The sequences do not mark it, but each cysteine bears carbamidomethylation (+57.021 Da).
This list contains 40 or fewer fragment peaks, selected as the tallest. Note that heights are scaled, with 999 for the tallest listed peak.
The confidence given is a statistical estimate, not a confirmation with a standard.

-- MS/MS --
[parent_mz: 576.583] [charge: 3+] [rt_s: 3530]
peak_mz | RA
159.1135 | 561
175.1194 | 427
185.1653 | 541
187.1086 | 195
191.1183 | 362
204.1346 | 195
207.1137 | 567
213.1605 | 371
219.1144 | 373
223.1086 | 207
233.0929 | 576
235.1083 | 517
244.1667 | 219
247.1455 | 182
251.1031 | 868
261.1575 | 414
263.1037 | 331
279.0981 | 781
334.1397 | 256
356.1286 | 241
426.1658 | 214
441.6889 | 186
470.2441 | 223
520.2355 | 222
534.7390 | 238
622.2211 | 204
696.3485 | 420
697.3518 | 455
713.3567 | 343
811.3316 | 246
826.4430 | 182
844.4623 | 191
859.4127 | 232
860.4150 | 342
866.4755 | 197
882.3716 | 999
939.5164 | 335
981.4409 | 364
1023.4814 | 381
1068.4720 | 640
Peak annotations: 261.1575 is y2 +NK | 520.2355 is y5 +SGD | 811.3316 is y8 +D(-h2o)GH | 882.3716 is y9 +A | 441.6889 is y9(2+) | 981.4409 is y10 +V | 1068.4720 is y11 +S | 534.7390 is y11(2+) | 279.0981 is b2 +YD | 426.1658 is b3 +F | 251.1031 is a2 | 334.1397 is internal-DFA
Interpretation: YDFAYSVAD(-h2o)GHSGDNK
Confidence in the match: fair, 80%

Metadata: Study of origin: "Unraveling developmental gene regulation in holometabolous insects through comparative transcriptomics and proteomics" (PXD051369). Sample source (organism): Bombyx mori. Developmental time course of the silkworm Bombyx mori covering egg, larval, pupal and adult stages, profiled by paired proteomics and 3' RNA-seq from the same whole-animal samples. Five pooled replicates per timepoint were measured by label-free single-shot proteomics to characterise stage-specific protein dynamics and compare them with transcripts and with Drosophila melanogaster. The sample: material: whole animal; time: pupa, day 3 post-pupation; stage: pupa. Cleavage enzyme: trypsin. Acquired on Orbitrap Exploris 480 with HCD.